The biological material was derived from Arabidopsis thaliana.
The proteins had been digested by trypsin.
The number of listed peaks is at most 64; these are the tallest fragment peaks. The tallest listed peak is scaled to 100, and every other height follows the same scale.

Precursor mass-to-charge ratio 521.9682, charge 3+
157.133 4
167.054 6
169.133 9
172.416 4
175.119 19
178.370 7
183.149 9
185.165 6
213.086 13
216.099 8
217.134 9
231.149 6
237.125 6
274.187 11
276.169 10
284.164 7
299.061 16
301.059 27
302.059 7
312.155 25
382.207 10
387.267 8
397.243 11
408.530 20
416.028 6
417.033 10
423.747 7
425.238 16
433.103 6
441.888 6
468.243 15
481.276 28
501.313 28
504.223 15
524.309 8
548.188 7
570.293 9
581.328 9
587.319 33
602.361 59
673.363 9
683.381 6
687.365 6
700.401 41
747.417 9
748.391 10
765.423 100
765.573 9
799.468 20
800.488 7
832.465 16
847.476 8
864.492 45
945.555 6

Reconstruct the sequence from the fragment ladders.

The precursor appears at m/z 521.9682 with charge 3+; its neutral mass is 1562.883 Da.

In the y series, reading runs from the C-terminus and begins at water plus a proton (19.018):
y1 175.119: +156.101 = R
y2 274.187: +99.068 = V
y3 387.267: +113.080 = L/I
y4 501.313: +114.046 = N
y5 602.361: +101.048 = T
y6 765.423: +163.062 = Y
y7 864.492: +99.069 = V
Step from the last y ion to MH+: 699.40 = unidentified residues

Start at 1.007 (a proton) and follow the b series from the N-terminus:
b2 276.169: +275.162 = maybe F + K; order not shown
b? 587.319: +311.150 = unidentified residues
b? 700.401: +113.082 = L/I
b? 799.468: +99.067 = V

These singly charged ions give only part of the sequence: (275.162 Da)(311.150 Da)LVYTNLVR. Each L may be isoleucine.

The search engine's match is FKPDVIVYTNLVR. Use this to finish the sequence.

FK weighs 275.163, for the gap of 275.162.
PDV weighs 311.148, for the gap of 311.150.
Calculated mass 1562.882 Da; observed 1562.883 Da.

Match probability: 99%
Fragment annotation: 175.12 [y(1)] | 274.19 [y(2)] | 387.27 [y(3)] | 501.31 [y(4)] | 602.36 [y(5)] | 765.42 [y(6)] | 864.49 [y(7)] | 276.17 [b(2)] | 587.32 [b(5)] | 700.40 [b(6)] | 799.47 [b(7)] | 747.42 [y(6)-H2O] | 748.39 [y(6)-NH3] | 423.75 [y(7)-H2O²⁺] | 570.29 [b(5)-NH3] | 213.09 [internal PD] | 216.10 [internal TN] | 312.16 [internal PDV] | 425.24 [internal PDVI] | 524.31 [internal PDVIV] | 687.37 [internal PDVIVY]